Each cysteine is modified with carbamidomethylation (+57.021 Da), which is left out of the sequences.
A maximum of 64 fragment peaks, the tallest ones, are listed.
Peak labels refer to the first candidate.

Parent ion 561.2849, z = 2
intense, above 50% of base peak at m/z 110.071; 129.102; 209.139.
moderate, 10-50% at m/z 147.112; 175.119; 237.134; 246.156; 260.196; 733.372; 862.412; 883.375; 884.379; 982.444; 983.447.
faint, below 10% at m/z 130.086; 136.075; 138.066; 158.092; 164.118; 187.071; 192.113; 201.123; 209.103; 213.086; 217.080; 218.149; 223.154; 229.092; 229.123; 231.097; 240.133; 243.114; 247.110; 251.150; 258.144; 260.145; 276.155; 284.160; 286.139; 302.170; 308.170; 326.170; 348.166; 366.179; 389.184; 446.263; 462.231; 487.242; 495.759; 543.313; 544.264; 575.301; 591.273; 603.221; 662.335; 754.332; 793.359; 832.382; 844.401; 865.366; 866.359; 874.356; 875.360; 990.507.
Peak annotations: y1 +K = 147.112, y2 +L = 260.196, y4 +GE = 446.263, y5 +E = 575.301, y6 +S = 662.335, y7 +A = 733.372, y8 +E = 862.412, y9 +K = 990.507, y9(2+) = 495.759, b2 +MK = 260.145, b3 +E = 389.184, y1-18 = 129.102, y1-17 = 130.086, y8-18 = 844.401, y9-17(2+) = 487.242, b2-17 = 243.114
Sequence: MKEASEGELK
Assignment confidence: 0.90
Mass error: +10.5 ppm | Share of listed intensity explained: 33% | Cleavages seen: 8 of 9 | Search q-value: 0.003 | Cleavage: one end was not made by the enzyme

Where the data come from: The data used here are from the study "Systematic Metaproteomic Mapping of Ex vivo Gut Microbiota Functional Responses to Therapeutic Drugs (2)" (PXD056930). The digestion used trypsin. The spectra come from Orbitrap Exploris 480, and fragmentation was by HCD.